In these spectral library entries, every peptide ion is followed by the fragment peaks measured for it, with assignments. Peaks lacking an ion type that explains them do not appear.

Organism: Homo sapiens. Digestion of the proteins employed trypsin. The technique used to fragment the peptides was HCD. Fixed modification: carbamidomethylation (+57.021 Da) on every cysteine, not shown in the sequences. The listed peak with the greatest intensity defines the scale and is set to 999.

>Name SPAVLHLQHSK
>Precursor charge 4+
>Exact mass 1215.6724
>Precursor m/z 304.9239
Product m/z  Relative  annotation
110.071  999  H immonium
129.102  385  y1-18
130.086  156  y1-17
147.112  150  y1
157.096  192  a2
283.166  517  y10^4+
283.417  188  y10^4+ iso1
375.201  210  y6^2+
377.217  263  y10^3+
431.746  313  y7^2+
481.276  131  y8^2+
612.347  210  y5
Confidence: 99%